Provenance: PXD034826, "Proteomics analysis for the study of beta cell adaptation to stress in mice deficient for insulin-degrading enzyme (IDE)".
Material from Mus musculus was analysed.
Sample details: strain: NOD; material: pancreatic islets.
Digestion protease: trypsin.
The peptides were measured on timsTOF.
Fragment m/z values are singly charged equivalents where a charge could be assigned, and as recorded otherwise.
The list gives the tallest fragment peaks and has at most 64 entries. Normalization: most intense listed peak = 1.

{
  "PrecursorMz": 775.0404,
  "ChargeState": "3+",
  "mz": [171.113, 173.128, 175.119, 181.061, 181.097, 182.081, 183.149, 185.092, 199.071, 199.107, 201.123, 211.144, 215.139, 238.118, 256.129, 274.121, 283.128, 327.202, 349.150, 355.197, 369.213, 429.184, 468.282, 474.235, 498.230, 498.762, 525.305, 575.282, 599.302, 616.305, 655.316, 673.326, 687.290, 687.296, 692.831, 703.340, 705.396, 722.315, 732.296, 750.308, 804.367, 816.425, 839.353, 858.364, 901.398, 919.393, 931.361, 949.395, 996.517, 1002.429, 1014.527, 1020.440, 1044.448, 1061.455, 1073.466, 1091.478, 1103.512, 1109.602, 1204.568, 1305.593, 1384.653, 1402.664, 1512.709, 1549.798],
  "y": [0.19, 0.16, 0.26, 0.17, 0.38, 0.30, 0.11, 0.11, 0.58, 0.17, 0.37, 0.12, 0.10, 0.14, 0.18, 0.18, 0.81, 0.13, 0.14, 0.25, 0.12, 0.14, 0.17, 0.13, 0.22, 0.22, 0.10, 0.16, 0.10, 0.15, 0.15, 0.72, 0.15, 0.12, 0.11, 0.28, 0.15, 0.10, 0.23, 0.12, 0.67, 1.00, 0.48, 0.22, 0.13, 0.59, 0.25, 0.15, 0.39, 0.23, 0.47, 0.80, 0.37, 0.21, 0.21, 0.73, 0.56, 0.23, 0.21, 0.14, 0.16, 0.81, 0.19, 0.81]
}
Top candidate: IPSAVGYQPTLATDM[Carbamidomethyl]GTMQER
Confidence: doubtful, 25%
Lower-ranked matches: IPSAVGYQPTLATDMGTM[Carbamidomethyl]QER [doubtful, 10%]
Same sequence; the site is what is uncertain.
Annotation, assuming the first:
  816.425 b8
  1014.527 b10
  996.517 b10-18
  175.119 y1
  1109.602 b11-18
  468.282 b5
  369.213 b4
  211.144 b2
  183.149 a2
  525.305 b6